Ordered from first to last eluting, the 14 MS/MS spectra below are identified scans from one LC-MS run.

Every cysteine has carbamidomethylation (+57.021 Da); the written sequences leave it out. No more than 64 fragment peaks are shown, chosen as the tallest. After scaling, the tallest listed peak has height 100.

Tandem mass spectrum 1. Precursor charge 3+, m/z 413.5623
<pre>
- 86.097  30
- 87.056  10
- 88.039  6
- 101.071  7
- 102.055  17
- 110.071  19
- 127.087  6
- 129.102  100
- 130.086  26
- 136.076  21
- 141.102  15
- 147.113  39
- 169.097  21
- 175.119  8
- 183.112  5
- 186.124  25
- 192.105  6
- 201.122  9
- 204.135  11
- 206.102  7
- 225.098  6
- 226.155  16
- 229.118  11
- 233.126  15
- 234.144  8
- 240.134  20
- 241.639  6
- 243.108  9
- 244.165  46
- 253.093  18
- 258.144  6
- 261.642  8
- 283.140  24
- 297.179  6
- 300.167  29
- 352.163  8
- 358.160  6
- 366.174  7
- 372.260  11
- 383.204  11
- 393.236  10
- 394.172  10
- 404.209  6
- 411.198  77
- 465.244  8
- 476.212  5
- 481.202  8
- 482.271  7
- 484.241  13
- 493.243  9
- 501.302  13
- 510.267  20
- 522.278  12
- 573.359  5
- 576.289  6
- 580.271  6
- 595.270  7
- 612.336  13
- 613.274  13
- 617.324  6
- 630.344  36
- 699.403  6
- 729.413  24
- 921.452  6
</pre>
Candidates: {"VRHEVADNIGK via the M+1 peak": 0.99}
Fragment assignments:
* 147.11 = y1
* 204.14 = y2
* 617.32 = y6
* 393.24 = b3
* 522.28 = b4
* 261.64 = b4^2
* 404.21 = b7^2
* 921.45 = b8
* 129.10 = y1-H2O
* 130.09 = y1-NH3
* 186.12 = y2-H2O
* 366.17 = int. HEV
* 86.10 = imm L/I
* 87.06 = imm N
* 88.04 = imm D
* 102.06 = imm E
* 110.07 = imm H

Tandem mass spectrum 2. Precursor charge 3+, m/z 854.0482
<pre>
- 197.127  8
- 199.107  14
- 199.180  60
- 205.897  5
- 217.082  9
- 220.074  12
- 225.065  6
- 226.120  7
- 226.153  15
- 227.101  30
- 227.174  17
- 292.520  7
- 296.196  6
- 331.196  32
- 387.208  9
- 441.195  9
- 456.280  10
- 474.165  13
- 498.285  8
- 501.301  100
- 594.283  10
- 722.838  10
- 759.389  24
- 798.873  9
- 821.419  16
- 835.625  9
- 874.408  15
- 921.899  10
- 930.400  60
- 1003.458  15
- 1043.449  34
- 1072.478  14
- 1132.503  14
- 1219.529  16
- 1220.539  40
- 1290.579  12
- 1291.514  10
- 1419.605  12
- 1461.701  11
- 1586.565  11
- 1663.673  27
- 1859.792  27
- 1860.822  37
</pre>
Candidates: {"LICSPEPVEDEASEEDEEPKEK via the M+1 peak": 0.99}
Fragment assignments:
* 501.30 = y4
* 759.39 = y6
* 874.41 = y7
* 1003.46 = y8
* 1132.50 = y9
* 1219.53 = y10
* 1290.58 = y11
* 1419.61 = y12
* 1663.67 = y14
* 1859.79 = y16
* 930.40 = y16^2
* 1043.45 = y18^2
* 227.17 = b2
* 387.21 = b3
* 921.90 = y16-NH3^2
* 199.18 = a2
* 197.13 = int. PV
* 199.11 = int. PE-CO
* 217.08 = int. SE
* 226.15 = int. PK
* 227.10 = int. PE
* 441.20 = int. PVED
* 474.17 = int. CSPE
* 1220.54 = y10 isotope

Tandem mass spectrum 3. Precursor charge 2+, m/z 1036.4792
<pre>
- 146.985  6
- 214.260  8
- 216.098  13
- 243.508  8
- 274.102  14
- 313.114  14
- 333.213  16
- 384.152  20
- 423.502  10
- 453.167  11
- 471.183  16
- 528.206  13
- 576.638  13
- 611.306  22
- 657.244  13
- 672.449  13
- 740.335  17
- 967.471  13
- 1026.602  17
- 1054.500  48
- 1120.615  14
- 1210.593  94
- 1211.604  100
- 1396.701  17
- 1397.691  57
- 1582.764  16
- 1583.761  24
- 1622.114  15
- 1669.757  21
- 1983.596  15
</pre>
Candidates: {"EGSGASGESVGVSNLEYDSVK via the M+1 peak": 0.90}
Fragment assignments:
* 333.21 = y3
* 611.31 = y5
* 740.34 = y6
* 967.47 = y8
* 1054.50 = y9
* 1210.59 = y11
* 1396.70 = y13
* 1582.76 = y15
* 274.10 = b3
* 313.11 = b4-H2O
* 384.15 = b5-H2O
* 471.18 = b6-H2O
* 528.21 = b7-H2O
* 657.24 = b8-H2O
* 216.10 = int. SGA
* 1211.60 = y11 isotope
* 1583.76 = y15 isotope

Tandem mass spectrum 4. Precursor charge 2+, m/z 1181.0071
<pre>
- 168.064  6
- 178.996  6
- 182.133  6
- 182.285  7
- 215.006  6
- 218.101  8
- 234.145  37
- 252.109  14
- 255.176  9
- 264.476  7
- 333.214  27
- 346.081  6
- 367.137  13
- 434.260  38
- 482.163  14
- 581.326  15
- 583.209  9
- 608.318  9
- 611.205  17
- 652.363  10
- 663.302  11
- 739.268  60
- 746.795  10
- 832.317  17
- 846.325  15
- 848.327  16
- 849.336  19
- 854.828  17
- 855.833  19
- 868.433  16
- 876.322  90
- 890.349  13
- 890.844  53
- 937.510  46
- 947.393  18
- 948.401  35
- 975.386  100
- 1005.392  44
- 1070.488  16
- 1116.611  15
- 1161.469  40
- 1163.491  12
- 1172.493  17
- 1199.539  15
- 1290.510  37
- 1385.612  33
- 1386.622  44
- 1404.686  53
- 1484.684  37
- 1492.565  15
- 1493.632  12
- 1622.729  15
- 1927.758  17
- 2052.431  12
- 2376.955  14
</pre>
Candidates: {"HNDDEQHVWESDSEAFTVSK via the M+1 peak": 0.99}
Fragment assignments:
* 234.15 = y2
* 333.21 = y3
* 434.26 = y4
* 581.33 = y5
* 652.36 = y6
* 868.43 = y8
* 1070.49 = y10
* 1199.54 = y11
* 1385.61 = y12
* 1484.68 = y13
* 252.11 = b2
* 367.14 = b3
* 482.16 = b4
* 611.21 = b5
* 739.27 = b6
* 876.32 = b7
* 975.39 = b8
* 1161.47 = b9
* 1290.51 = b10
* 1492.57 = b12
* 746.80 = b12^2
* 854.83 = b14^2
* 890.35 = b15^2
* 846.33 = b14-NH3^2
* 1005.39 = b17-H2O^2
* 583.21 = a5
* 848.33 = a7
* 947.39 = a8
* 849.34 = a7 isotope
* 890.84 = b15^2 isotope
* 948.40 = a8 isotope
* 1386.62 = y12 isotope

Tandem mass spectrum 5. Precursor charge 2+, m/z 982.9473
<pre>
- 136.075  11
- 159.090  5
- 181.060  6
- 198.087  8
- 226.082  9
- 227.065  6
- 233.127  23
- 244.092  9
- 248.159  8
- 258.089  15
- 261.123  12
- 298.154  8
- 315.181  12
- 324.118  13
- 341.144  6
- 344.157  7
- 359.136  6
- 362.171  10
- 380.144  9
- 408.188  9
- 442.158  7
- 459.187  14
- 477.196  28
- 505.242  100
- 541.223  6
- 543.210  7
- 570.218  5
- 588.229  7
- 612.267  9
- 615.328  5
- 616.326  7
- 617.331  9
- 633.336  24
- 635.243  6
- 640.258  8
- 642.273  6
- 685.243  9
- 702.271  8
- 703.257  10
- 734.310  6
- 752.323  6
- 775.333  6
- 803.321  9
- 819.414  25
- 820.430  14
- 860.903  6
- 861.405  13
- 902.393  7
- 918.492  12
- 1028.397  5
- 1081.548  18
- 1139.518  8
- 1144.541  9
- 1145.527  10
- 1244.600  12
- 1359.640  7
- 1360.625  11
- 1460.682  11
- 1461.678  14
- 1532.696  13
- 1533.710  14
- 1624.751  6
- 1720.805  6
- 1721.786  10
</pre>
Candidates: {"QDPYTDYYVWKPCTK via the M+1 peak": 0.99}
Fragment assignments:
* 248.16 = y2
* 408.19 = y3
* 505.24 = y4
* 633.34 = y5
* 819.41 = y6
* 1081.55 = y8
* 1244.60 = y9
* 1359.64 = y10
* 1460.68 = y11
* 1720.81 = y13
* 860.90 = y13^2
* 244.09 = b2
* 341.14 = b3
* 615.33 = y5-H2O
* 226.08 = b2-H2O
* 227.07 = b2-NH3
* 324.12 = b3-NH3
* 588.23 = b5-NH3
* 702.27 = b6-H2O
* 703.26 = b6-NH3
* 1028.40 = b8-H2O
* 233.13 = int. PY-CO
* 258.09 = int. PC
* 261.12 = int. PY
* 315.18 = int. WK
* 344.16 = int. PYT-H2O
* 359.14 = int. PCT
* 362.17 = int. PYT
* 380.14 = int. YTD
* 442.16 = int. DYY
* 477.20 = int. DPYT
* 541.22 = int. DYYV
* 543.21 = int. YTDY
* 640.26 = int. PYTDY
* 803.32 = int. PYTDYY
* 136.08 = imm Y
* 159.09 = imm W
* 616.33 = y5-H2O isotope
* 861.41 = y13^2 isotope
* 1461.68 = y11 isotope

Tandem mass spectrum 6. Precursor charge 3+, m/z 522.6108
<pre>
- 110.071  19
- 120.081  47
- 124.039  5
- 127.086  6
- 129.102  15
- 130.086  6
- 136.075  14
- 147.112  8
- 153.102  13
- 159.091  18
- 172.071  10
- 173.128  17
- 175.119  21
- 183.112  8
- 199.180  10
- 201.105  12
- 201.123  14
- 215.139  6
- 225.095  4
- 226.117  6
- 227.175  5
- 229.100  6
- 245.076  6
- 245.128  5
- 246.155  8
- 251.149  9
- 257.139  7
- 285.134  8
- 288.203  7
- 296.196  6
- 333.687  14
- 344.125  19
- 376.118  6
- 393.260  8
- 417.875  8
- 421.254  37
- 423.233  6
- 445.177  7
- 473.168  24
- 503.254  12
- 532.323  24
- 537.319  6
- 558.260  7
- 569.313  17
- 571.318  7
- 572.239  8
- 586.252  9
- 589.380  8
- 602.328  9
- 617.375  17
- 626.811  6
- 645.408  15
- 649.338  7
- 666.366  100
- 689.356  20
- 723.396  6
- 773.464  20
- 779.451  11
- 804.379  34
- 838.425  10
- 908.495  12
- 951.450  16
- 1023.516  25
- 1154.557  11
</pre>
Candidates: {"ISLPMDELPGSHIR via the M+1 peak": 0.99}
Fragment assignments:
* 175.12 = y1
* 288.20 = y2
* 569.31 = y5
* 666.37 = y6
* 333.69 = y6^2
* 779.45 = y7
* 908.50 = y8
* 1023.52 = y9
* 1154.56 = y10
* 417.88 = y11^3
* 201.12 = b2
* 649.34 = y6-NH3
* 503.25 = y9-H2O^2
* 183.11 = b2-H2O
* 296.20 = b3-H2O
* 173.13 = a2
* 344.13 = int. PMD
* 376.12 = int. MDE
* 473.17 = int. PMDE
* 586.25 = int. PMDEL
* 110.07 = imm H

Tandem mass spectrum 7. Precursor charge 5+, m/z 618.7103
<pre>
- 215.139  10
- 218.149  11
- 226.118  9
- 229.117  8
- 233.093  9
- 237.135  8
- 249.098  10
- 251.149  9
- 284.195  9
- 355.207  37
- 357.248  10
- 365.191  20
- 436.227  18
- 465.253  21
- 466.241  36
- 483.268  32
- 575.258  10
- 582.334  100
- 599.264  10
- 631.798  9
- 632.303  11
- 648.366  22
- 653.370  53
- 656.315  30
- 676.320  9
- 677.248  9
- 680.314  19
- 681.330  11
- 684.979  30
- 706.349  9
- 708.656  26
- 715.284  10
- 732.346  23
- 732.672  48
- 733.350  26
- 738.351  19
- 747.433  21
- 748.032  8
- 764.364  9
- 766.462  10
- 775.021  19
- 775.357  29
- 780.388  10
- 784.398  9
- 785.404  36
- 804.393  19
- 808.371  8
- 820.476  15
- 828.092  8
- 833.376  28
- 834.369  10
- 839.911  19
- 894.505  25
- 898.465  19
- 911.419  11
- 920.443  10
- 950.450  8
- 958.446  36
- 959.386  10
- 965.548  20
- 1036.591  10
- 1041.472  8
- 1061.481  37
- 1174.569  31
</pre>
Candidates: {"KIMEESDIDIHVADGFDHAAQLAVQHAK via the M+1 peak": 0.99}
Fragment assignments:
* 218.15 = y2
* 355.21 = y3
* 483.27 = y4
* 582.33 = y5
* 653.37 = y6
* 766.46 = y7
* 894.51 = y8
* 965.55 = y9
* 1036.59 = y10
* 804.39 = y15^2
* 839.91 = y16^2
* 833.38 = b7
* 1061.48 = b9
* 1174.57 = b10
* 656.32 = b11^2
* 958.45 = b17^2
* 684.98 = b18^3
* 708.66 = b19^3
* 732.35 = b20^3
* 775.02 = b21^3
* 465.25 = y4-H2O
* 466.24 = y4-NH3
* 229.12 = int. DI
* 237.14 = int. HV
* 251.15 = int. IH
* 284.20 = int. LAV
* 365.19 = int. VQH
* 436.23 = int. AVQH
* 775.36 = b21^3 isotope

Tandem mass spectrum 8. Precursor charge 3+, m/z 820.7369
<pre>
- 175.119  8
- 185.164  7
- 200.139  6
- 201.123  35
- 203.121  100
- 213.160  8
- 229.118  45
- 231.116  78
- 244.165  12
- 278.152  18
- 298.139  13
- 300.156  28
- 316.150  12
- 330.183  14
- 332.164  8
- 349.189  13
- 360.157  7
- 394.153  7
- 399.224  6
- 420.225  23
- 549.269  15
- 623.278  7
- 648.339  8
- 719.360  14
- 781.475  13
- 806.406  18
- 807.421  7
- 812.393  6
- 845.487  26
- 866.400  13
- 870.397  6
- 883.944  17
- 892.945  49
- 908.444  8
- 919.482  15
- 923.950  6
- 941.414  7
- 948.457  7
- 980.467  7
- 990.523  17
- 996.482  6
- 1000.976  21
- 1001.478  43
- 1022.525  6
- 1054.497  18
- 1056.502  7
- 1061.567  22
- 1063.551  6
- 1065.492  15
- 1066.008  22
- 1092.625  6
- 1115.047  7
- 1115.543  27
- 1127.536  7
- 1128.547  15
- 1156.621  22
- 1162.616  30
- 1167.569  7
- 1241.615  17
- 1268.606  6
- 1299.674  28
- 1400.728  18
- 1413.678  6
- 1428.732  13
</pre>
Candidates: {"VMVESEPTDATHTAALSAVEAAMK via the M+1 peak": 0.99}
Fragment assignments:
* 278.15 = y2
* 349.19 = y3
* 420.23 = y4
* 549.27 = y5
* 648.34 = y6
* 806.41 = y8
* 919.48 = y9
* 990.52 = y10
* 1061.57 = y11
* 1162.62 = y12
* 1299.67 = y13
* 1400.73 = y14
* 892.95 = y18^2
* 1000.98 = y20^2
* 1065.49 = y21^2
* 1115.05 = y22^2
* 231.12 = b2
* 330.18 = b3
* 332.16 = y3-NH3
* 883.94 = y18-H2O^2
* 948.46 = y19-H2O^2
* 1056.50 = y21-H2O^2
* 203.12 = a2
* 201.12 = int. LS
* 229.12 = int. VE
* 298.14 = int. VES-H2O
* 300.16 = int. AVE
* 316.15 = int. VES
* 360.16 = int. MVE
* 623.28 = int. PTDATH
* 1001.48 = y20^2 isotope
* 1115.54 = y22^2 isotope

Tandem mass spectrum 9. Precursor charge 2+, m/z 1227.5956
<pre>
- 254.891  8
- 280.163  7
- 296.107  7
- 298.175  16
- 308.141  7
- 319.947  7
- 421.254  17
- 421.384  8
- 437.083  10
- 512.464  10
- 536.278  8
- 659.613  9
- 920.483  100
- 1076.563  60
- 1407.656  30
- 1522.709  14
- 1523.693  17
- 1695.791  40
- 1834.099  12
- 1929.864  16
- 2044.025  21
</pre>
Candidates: {"SPLLNSFTADTDDGVPTSVDFVR via the M+1 peak": 0.85, "other": 0.15}
Fragment assignments:
* 421.25 = y3
* 536.28 = y4
* 920.48 = y8
* 1076.56 = y10
* 1407.66 = y13
* 1522.71 = y14
* 298.18 = b3
* 280.16 = b3-H2O

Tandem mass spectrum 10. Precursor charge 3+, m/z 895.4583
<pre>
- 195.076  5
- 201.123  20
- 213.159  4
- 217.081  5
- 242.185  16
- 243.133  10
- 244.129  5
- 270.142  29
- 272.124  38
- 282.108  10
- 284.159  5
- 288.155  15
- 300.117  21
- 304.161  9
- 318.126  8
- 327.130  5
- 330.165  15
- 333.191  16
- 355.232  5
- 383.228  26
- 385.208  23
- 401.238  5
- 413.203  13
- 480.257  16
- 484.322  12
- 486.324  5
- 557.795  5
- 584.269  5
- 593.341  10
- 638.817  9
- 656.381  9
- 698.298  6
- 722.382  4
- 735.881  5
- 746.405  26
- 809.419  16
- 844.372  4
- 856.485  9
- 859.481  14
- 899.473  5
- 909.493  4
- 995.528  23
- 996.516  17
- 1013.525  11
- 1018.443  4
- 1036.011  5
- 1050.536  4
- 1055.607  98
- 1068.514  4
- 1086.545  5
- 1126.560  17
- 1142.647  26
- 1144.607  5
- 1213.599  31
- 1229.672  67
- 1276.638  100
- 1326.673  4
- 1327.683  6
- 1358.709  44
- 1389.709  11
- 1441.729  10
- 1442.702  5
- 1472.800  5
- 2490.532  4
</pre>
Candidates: {"DGVLKPSTTNTQNLSMSVSELFWK via the M+2 peak": 0.90, "DGVLKPSTTNTQN(deam)LSMSVSELFWK via the M+1 peak": 0.10}
Fragment assignments (top candidate):
* 333.19 = y2
* 480.26 = y3
* 593.34 = y4
* 722.38 = y5
* 809.42 = y6
* 995.53 = y8
* 1126.56 = y9
* 1213.60 = y10
* 1326.67 = y11
* 272.12 = b3
* 385.21 = b4
* 899.47 = b9
* 1013.53 = b10
* 557.80 = b11^2
* 996.52 = b10-NH3
* 244.13 = a3
* 330.17 = int. SEL
* 1327.68 = y11 isotope

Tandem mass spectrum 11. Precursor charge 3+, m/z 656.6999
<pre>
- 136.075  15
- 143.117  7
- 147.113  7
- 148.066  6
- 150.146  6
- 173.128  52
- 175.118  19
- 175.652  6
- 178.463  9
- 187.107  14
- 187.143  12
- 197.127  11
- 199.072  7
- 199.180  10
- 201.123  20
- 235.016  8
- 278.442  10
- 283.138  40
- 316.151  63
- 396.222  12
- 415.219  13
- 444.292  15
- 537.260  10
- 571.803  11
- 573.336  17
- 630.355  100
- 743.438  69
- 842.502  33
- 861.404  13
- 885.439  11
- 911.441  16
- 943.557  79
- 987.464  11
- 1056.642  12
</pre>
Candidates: {"SLDVVDPGQITVLGEGIVR via the M+1 peak": 0.99}
Fragment assignments:
* 175.12 = y1
* 444.29 = y4
* 573.34 = y5
* 630.36 = y6
* 743.44 = y7
* 842.50 = y8
* 943.56 = y9
* 1056.64 = y10
* 201.12 = b2
* 316.15 = b3
* 415.22 = b4
* 911.44 = b9
* 173.13 = a2
* 283.14 = int. PGQ
* 396.22 = int. PGQI

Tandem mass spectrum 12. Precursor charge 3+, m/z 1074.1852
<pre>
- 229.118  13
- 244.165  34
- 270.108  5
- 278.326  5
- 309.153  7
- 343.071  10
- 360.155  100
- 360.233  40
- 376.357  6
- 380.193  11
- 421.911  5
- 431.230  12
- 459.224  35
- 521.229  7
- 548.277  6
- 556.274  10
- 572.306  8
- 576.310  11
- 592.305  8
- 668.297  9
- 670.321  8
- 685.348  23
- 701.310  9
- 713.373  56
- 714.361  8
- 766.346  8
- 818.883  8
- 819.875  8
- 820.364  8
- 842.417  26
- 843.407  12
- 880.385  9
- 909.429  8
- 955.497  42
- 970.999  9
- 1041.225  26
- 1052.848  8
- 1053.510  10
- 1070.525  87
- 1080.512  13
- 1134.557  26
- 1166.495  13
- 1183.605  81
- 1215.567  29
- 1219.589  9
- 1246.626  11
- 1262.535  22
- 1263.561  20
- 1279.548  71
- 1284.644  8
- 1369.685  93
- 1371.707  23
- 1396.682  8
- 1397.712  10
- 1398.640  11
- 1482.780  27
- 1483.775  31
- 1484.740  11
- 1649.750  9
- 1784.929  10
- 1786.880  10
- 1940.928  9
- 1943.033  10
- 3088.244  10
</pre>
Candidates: {"NVDANM(ox)DKFDIPFDVIWLDIEHTDGKR via the M+1 peak": 0.90}
Fragment assignments:
* 360.23 = y3
* 576.31 = y5
* 713.37 = y6
* 842.42 = y7
* 955.50 = y8
* 1070.53 = y9
* 1183.61 = y10
* 592.31 = y10^2
* 1369.69 = y11
* 685.35 = y11^2
* 1482.78 = y12
* 971.00 = y16^2
* 1166.50 = b10
* 1279.55 = b11
* 1053.51 = y9-NH3
* 1215.57 = b11-CH4SO
* 1262.54 = b11-NH3
* 229.12 = int. DI
* 360.16 = int. PFD
* 380.19 = int. IEH
* 459.22 = int. PFDV
* 572.31 = int. PFDVI
* 1483.78 = y12 isotope

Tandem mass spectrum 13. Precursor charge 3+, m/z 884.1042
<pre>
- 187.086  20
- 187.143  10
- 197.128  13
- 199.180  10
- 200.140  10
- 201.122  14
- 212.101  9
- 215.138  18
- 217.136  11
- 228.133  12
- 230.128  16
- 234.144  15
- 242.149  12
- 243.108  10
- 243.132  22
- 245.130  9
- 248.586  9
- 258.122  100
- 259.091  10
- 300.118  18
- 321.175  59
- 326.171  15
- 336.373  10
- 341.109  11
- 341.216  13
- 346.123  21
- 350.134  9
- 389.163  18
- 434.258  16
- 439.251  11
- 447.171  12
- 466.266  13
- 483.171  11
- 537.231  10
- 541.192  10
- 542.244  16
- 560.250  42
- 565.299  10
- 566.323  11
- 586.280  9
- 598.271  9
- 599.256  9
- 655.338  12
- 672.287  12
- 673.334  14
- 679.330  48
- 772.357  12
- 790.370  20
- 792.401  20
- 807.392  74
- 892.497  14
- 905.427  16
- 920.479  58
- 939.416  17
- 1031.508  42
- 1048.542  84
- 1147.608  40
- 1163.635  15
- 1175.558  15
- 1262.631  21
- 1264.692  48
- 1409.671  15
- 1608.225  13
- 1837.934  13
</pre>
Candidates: {"TSEELIETLEDNQVQLQNMLSSK via the M+1 peak": 0.98}
Fragment assignments:
* 234.14 = y2
* 321.18 = y3
* 434.26 = y4
* 565.30 = y5
* 807.39 = y7
* 920.48 = y8
* 1048.54 = y9
* 1147.61 = y10
* 447.17 = b4
* 560.25 = b5
* 673.33 = b6
* 790.37 = y7-NH3
* 1031.51 = y9-NH3
* 300.12 = b3-H2O
* 542.24 = b5-H2O
* 187.14 = int. TL-CO
* 197.13 = int. TL-H2O
* 200.14 = int. QV-CO
* 201.12 = int. LS
* 215.14 = int. TL
* 217.14 = int. ML-CO
* 228.13 = int. QV
* 242.15 = int. QL
* 243.11 = int. NQ
* 243.13 = int. EL
* 245.13 = int. ML
* 259.09 = int. EE
* 341.22 = int. VQL
* 346.12 = int. SEE

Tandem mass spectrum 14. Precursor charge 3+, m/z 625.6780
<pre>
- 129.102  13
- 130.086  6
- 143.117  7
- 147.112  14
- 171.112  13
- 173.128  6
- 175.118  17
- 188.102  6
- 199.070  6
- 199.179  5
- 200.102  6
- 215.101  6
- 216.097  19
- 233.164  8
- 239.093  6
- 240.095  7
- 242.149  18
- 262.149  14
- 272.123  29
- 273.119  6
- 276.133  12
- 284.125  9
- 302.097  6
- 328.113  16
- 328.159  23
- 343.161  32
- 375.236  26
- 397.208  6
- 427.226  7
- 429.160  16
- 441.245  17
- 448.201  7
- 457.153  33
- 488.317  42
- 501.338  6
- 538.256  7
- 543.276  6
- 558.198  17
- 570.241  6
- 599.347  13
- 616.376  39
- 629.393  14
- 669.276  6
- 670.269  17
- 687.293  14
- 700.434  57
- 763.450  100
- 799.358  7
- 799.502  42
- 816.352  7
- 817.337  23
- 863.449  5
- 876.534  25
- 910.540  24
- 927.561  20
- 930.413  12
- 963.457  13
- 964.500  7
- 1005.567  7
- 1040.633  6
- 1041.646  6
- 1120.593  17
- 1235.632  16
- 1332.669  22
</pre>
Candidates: {"NTGIDDAFLQVAQQLIK via the M+1 peak": 0.90}
Fragment assignments:
* 147.11 = y1
* 501.34 = y4
* 629.39 = y5
* 700.43 = y6
* 799.50 = y7
* 927.56 = y8
* 216.10 = b2
* 273.12 = b3
* 687.29 = b7
* 129.10 = y1-H2O
* 130.09 = y1-NH3
* 910.54 = y8-NH3
* 199.07 = b2-NH3
* 669.28 = b7-H2O
* 670.27 = b7-NH3
* 816.35 = b8-H2O
* 817.34 = b8-NH3
* 930.41 = b9-NH3
* 188.10 = a2
* 302.10 = int. DDA
* 328.16 = int. AQQ
* 427.23 = int. QVAQ
* 441.25 = int. AQQL

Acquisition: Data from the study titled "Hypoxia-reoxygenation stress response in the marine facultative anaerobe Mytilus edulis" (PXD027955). The biological source of the sample is Mytilus edulis. Digest: trypsin. Instrument of acquisition: Q Exactive.